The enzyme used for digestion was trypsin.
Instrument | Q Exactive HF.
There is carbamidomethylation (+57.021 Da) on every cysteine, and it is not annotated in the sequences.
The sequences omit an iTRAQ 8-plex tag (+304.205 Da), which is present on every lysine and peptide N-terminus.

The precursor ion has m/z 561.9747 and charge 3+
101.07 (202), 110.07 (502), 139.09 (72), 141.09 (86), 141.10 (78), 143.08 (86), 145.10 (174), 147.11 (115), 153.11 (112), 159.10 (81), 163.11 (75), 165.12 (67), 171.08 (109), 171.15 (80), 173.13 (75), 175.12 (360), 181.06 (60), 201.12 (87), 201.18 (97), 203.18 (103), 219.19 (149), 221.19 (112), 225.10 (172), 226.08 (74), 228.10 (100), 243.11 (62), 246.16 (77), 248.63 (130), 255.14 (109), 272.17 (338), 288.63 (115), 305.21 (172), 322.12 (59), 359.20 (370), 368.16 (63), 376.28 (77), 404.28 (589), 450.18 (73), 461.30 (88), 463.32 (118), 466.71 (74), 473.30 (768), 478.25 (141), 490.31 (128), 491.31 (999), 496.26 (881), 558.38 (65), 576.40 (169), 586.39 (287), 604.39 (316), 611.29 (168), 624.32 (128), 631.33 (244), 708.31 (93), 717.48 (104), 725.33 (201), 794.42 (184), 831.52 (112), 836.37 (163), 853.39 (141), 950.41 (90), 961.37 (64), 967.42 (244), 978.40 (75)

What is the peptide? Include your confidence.
* VSILNQNDHSPR [99%]

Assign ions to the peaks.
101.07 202 immonium Q
110.07 502 immonium H
139.09 72 n/a
141.09 86 n/a
141.10 78 n/a
143.08 86 n/a
145.10 174 n/a
147.11 115 n/a
153.11 112 n/a
159.10 81 n/a
163.11 75 n/a
165.12 67 n/a
171.08 109 n/a
171.15 80 n/a
173.13 75 internal-SI-CO
175.12 360 y1
181.06 60 n/a
201.12 87 internal-SI
201.18 97 n/a
203.18 103 n/a
219.19 149 n/a
221.19 112 n/a
225.10 172 internal-HS
226.08 74 n/a
228.10 100 n/a
243.11 62 n/a
246.16 77 n/a
248.63 130 y4^2
255.14 109 y2-NH3
272.17 338 y2
288.63 115 n/a
305.21 172 whole tag
322.12 59 n/a
359.20 370 y3
368.16 63 n/a
376.28 77 a1
404.28 589 b1
450.18 73 n/a
461.30 88 n/a
463.32 118 a2
466.71 74 n/a
473.30 768 b2-H2O
478.25 141 y4-H2O
490.31 128 n/a
491.31 999 b2
496.26 881 y4
558.38 65 n/a
576.40 169 a3
586.39 287 b3-H2O
604.39 316 b3
611.29 168 y5
624.32 128 n/a
631.33 244 n/a
708.31 93 y6-NH3
717.48 104 b4
725.33 201 y6
794.42 184 n/a
831.52 112 b5
836.37 163 y7-NH3
853.39 141 y7
950.41 90 y8-NH3
961.37 64 n/a
967.42 244 y8
978.40 75 n/a

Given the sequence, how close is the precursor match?
Expected m/z 561.9742; deviation +0.9 ppm.

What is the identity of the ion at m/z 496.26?
m/z 496.26, ion y4, the last 4 residues (HSPR), charge 1+.